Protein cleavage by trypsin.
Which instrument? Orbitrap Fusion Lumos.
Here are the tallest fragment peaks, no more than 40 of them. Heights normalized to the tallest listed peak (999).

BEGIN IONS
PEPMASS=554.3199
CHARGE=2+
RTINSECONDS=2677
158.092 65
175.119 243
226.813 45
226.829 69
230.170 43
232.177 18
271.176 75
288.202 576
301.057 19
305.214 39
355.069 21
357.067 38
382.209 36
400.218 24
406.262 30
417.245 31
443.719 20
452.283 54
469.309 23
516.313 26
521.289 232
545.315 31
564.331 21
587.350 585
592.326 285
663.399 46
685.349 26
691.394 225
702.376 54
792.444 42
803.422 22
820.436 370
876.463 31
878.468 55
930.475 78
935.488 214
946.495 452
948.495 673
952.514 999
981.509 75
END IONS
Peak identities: [(175.12, "y1 +R"), (288.20, "y2 +L"), (417.25, "y3 +E"), (516.31, "y4 +V"), (587.35, "y5 +A"), (702.38, "y6 +D"), (406.26, "b1 +(tmtpro)-T"), (521.29, "b2 +D"), (592.33, "b3 +A"), (691.39, "b4 +V"), (820.44, "b5 +E"), (158.09, "y1-NH3"), (271.18, "y2-NH3"), (400.22, "y3-NH3"), (685.35, "y6-NH3"), (564.33, "a3"), (663.40, "a4"), (792.44, "a5"), (545.32, "p-H2O^2"), (305.21, "whole tag")]
ID: (tmtpro)-TDAVELR
P(correct): 99%
Alternative assignments: none
Molecular formula: C41[13C]7H83N11[15N]2O16; Cleavages seen: 6 of 6; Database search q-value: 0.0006; Precursor neutral mass: 1106.625 Da; Residues whose order the peaks leave open: none